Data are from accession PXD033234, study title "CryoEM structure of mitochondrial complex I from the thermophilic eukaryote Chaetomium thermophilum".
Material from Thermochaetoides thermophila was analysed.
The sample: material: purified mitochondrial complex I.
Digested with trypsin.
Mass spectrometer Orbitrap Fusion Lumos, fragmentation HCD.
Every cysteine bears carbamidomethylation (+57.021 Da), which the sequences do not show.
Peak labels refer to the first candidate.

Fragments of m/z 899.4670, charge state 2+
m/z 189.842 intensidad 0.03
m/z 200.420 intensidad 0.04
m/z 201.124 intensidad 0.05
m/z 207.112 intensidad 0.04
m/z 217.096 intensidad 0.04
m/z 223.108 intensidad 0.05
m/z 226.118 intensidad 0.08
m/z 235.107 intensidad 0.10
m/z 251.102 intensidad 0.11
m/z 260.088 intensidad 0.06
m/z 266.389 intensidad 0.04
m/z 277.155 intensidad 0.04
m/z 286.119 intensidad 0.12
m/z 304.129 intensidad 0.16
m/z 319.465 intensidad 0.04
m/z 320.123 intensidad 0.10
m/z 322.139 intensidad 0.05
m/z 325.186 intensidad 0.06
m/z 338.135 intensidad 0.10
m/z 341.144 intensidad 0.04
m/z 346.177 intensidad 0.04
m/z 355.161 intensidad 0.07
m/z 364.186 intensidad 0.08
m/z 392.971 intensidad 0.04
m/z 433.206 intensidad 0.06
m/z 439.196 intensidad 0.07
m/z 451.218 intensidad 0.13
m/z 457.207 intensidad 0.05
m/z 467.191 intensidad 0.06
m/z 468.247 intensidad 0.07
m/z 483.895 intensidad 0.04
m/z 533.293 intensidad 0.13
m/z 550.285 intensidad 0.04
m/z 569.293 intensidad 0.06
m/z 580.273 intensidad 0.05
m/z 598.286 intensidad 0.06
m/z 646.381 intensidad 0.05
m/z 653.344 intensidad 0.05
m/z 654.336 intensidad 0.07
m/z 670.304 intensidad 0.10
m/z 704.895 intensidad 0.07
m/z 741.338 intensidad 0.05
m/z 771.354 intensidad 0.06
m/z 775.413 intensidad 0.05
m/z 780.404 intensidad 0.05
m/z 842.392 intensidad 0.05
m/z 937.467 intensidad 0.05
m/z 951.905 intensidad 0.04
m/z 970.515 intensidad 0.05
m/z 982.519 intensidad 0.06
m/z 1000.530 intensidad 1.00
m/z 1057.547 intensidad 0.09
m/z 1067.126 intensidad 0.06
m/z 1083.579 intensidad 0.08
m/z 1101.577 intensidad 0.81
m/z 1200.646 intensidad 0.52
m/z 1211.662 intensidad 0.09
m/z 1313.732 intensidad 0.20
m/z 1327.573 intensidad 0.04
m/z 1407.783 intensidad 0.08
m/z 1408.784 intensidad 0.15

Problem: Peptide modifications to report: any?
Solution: None.

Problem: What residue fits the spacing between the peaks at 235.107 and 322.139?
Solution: A difference of 87.032 is observed; it matches serine (S), residue mass 87.032.

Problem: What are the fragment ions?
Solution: y5 = 533.29 | y6 +L = 646.38 | y7 +E = 775.41 | y9 +PQ = 1000.53 | y10 +T = 1101.58 | y11 +V = 1200.65 | y12 +L = 1313.73 | b2 +FS = 235.11 | b3 +S = 322.14 | b5 +YL = 598.29 | y9-H2O = 982.52 | b2-H2O = 217.10 | b3-H2O = 304.13 | b4-H2O = 467.19 | b5-H2O = 580.27 | a2 = 207.11 | internal-VT = 201.12 | internal-SY-CO = 223.11 | internal-PQ = 226.12 | internal-SY = 251.10 | internal-YL = 277.16 | internal-SSY-H2O = 320.12 | internal-SSY = 338.14 | internal-SYL-H2O = 346.18 | internal-PQE = 355.16 | internal-SYL = 364.19 | internal-SSYL = 451.22 | internal-PQEL = 468.25 | internal-PQELSD = 670.30

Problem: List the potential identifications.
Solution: FSSYLVTPQELSDALK
ID confidence: very strong

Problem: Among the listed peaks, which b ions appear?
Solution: b2, b3 and b5.